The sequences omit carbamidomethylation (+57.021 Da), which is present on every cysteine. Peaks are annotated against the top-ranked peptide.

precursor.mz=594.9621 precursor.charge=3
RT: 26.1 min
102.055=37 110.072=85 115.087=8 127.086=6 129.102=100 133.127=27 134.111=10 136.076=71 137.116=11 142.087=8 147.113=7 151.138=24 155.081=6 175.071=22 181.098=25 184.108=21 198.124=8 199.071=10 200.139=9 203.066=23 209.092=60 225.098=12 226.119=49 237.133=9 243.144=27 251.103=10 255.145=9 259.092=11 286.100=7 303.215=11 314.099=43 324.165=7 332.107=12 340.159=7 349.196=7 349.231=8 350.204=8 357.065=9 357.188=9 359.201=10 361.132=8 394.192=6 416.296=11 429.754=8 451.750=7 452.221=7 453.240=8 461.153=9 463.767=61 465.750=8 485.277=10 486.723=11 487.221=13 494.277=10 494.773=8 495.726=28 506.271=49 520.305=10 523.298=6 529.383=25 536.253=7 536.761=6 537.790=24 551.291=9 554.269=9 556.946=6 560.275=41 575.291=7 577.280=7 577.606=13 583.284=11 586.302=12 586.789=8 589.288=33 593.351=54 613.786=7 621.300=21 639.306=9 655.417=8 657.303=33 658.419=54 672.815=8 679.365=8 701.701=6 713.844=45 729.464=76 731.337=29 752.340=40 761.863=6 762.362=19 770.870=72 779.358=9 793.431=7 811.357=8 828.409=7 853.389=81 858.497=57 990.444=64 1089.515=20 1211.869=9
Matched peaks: imm(H) = 110.072, y7 = 853.389, y13++ = 770.870, y8 = 990.444, y4 = 506.271, b2-NH3 = 226.119, y12++ = 713.844, y6 = 752.340, prec-NH3+++ = 589.288, y11++ = 657.303, y8++ = 495.726, b2 = 243.144, y5 = 621.300, y9 = 1089.515, y13-NH3++ = 762.362, y8-H2O++ isotope = 487.221, y8-H2O++ = 486.723, y3 = 359.201, b3 = 357.188, y2-NH3 = 255.145, b11++ = 639.306, b4-NH3 = 453.240, b8++ = 465.750, y9-H2O++ = 536.253, internal SHV = 324.165, b7 = 793.431, b3-NH3 = 340.159, y10++ = 613.786, y13-H2O++ = 761.863, y14+++ = 556.946
Possible peptides:
#1 NKNISHVHTMDFSPR - almost certain
Modifications: none
Molecular formula: C76H119N25O23S
Precursor error: +0.7 ppm
Bonds covered: 12 of 14
From protein: U3 small nucleolar RNA-associated protein 18 homolog (UTP18, Q9Y5J1)
Residues: 518-532
Measured neutral mass: 1781.864 Da
Order not fixed by the main ion series: S13-R15

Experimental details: Sample species: Homo sapiens. Sample conditions: extract: whole proteome; method: triplex SILAC (light/medium/heavy), basic reversed-phase fractionation, Q Exactive; silac mix: light lenalidomide 1 uM, medium lenalidomide 10 uM, heavy DMSO; fraction: 05. Digested with trypsin. Dissociation method: HCD.